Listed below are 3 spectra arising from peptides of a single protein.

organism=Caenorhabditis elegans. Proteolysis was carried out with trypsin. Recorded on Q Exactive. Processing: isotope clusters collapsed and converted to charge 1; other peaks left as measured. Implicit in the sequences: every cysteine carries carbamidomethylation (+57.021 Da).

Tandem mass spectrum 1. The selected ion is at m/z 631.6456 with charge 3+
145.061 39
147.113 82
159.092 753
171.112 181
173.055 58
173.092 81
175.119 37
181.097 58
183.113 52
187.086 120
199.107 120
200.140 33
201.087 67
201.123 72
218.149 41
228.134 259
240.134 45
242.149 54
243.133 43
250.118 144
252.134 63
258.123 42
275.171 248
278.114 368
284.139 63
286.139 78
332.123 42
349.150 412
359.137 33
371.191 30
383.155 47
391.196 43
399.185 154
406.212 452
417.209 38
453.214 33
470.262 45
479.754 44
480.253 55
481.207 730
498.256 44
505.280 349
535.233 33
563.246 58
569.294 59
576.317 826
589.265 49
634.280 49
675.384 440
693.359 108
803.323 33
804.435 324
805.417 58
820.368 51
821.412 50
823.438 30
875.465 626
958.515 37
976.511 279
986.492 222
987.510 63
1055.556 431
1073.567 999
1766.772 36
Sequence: GDINYAWPTAEVAVMGAK
Confidence: 99%
Assigned peaks:
y1	147.11
y2	218.15
y3	275.17
y4	406.21
y5	505.28
y6	576.32
y7	675.38
y9	875.47
y10	976.51
y11	1073.57
b2	173.06
b3	286.14
b5	563.25
b6	634.28
b7	820.37
y2-H2O	200.14
y2-NH3	201.12
y10-H2O 2+	479.75
y11-H2O	1055.56
b4-NH3	383.16
a2	145.06
internal VA	171.11
internal TA	173.09
internal PT-H2O	181.10
internal PT	199.11
internal AE	201.09
internal IN	228.13
internal NY-CO	250.12
internal AW	258.12
internal NY	278.11
internal WP	284.14
internal NYA	349.15
internal AEVA	371.19
internal INY	391.20
internal PTAE	399.19
internal PTAEV	498.26
internal NYAW	535.23
internal PTAEVA	569.29
immonium W	159.09

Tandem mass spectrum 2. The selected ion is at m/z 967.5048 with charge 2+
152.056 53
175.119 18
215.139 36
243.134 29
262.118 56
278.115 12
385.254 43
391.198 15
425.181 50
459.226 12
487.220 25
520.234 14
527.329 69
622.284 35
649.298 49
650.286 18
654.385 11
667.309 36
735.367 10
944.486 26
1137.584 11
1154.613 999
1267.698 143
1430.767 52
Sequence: ELFNYLPLSNTDAAPIR
Confidence: 99%
Assigned peaks:
y1	175.12
y3	385.25
y5	527.33
y9	944.49
y11	1154.61
y12	1267.70
y13	1430.77
b2	243.13
b5	667.31
y11-NH3	1137.58
b4-NH3	487.22
b5-H2O	649.30
b5-NH3	650.29
a2	215.14
internal FN	262.12
internal NY	278.12
internal NYL	391.20
internal FNY	425.18

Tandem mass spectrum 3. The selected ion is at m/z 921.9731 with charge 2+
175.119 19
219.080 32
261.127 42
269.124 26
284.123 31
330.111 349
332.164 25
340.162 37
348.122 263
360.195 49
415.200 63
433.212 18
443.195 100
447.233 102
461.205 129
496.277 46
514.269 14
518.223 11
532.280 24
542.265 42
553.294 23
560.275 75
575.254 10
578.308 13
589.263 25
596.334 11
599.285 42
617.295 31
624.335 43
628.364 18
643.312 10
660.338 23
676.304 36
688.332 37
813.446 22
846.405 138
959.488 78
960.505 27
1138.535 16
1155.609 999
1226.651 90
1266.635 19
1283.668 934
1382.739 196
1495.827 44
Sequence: EAM[Oxidation]LVGAPVIGLNDSGGAR
Confidence: 99%
Assigned peaks:
y1	175.12
y4	360.20
y5	447.23
y7	676.30
y9	846.41
y10	959.49
y12	1155.61
y12 2+	578.31
y13	1226.65
y14	1283.67
y15	1382.74
y16	1495.83
b3	348.12
b4	461.21
b5	560.28
b6	617.30
b7	688.33
y14-NH3	1266.64
b3-CH4SO	284.12
b3-H2O	330.11
b4-H2O	443.20
b5-CH4SO	496.28
b5-H2O	542.27
b6-CH4SO	553.29
b6-H2O	599.29
b7-CH4SO	624.34
a4	433.21
a5	532.28
a7	660.34
internal AM[Oxidation]	219.08
internal M[Oxidation]L	261.13
internal AM[Oxidation]L	332.16

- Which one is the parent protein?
  Propionyl-CoA carboxylase beta chain, mitochondrial (pccb-1, Q20676).

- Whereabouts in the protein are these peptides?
  EAMLVGAPVIGLNDSGGAR (143-161), ELFNYLPLSNTDAAPIR (269-285), GDINYAWPTAEVAVMGAK (445-462).

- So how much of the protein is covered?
  Coverage: 54 of 536 residues, 10%.